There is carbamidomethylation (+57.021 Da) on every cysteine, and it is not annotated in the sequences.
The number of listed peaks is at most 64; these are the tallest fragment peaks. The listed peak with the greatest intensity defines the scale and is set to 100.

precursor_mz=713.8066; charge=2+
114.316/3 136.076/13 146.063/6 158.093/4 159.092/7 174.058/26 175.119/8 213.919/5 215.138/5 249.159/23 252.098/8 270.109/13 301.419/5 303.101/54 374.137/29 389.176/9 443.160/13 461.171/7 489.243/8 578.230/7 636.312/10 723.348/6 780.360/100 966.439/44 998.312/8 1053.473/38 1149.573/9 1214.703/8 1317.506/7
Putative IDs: {"[+42.0106]-MEASWGSFNAER": 0.99}
Chemical formula: C61H87N17O21S; Calculated monoisotopic mass: 1425.5983 Da; Explained intensity: 75%; Bond coverage: 9 of 11; Protein's organism: Homo sapiens; Observed mass: 1425.599 Da
Peak identities: 146.063 = a1, 158.093 = y1-NH3, 159.092 = immonium W, 174.058 = b1, 175.119 = y1, 303.101 = b2, 374.137 = b3, 443.160 = b4-H2O, 461.171 = b4, 489.243 = y4, 636.312 = y5, 723.348 = y6, 780.360 = y7, 966.439 = y8, 1053.473 = y9

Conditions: Species of origin: Homo sapiens. The protease here was trypsin. Acquired with HCD fragmentation.